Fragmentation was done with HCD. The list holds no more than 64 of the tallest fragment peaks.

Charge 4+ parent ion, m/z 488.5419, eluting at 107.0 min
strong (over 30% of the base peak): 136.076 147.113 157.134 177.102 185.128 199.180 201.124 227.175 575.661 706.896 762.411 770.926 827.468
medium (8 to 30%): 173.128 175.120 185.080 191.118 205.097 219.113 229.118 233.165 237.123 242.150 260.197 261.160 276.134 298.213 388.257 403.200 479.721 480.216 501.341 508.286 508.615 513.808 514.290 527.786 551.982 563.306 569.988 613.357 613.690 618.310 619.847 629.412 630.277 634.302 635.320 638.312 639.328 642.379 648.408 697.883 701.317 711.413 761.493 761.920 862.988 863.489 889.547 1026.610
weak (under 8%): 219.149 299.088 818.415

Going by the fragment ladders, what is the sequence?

The precursor appears at m/z 488.5419 with charge 4+; its neutral mass is 1950.138 Da.

y series, reading in from the C-terminus, initial value water plus a proton (19.018):
y1 147.113: +128.095 = K
y2 260.197: +113.084 = L/I
y3 388.257: +128.060 = Q
y4 501.341: +113.084 = L/I
y5 648.408: +147.067 = F
y6 761.493: +113.085 = L/I
y7 889.547: +128.054 = Q
y8 1026.610: +137.063 = H
How far from the last y ion to MH+? 924.54 = a stretch that the mass alone does not identify

b series, read from the N-terminus, beginning at a proton (1.007):
b2 227.175: +226.168 = perhaps L/I + L/I
b3 298.213: +71.038 = A

Joining the ladders at b 298.213 and y 1026.610: 627.33 = a stretch that the mass alone does not identify

Combined: [226.168 Da]A[627.33 Da]HQLFLQLK. These steps give only the mass of each gap. Leu and Ile weigh the same, so both are written L.

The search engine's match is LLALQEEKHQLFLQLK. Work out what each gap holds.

LL accounts for the 226.168 gap (calc. 226.168).
LQEEK accounts for the 627.33 gap (calc. 627.323).
The peptide's calculated mass is 1950.130 Da.

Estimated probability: 99%
Assigned peaks:
y1 +K 147.113
y2 +L 260.197
y3 +Q 388.257
y4 +L 501.341
y5 +F 648.408
y6 +L 761.493
y7 +Q 889.547
y8 +H 1026.610
y8^2 513.808
y10^2 +EK 642.379
y11^2 +E 706.896
y12^2 +Q 770.926
y12^3 514.290
y13^2 +L 827.468
y13^3 551.982
y14^2 +A 862.988
y14^3 575.661
y15^3 +L 613.357
b2 +LL 227.175
b3 +A 298.213
y12-18^2 761.920
y12-17^2 762.411
a2 199.180
int LA-28 157.134
int LA 185.128
int LF-28 233.165
int LQ 242.150
int LF 261.160
y15^3 isotope 613.690
y14^2 isotope 863.489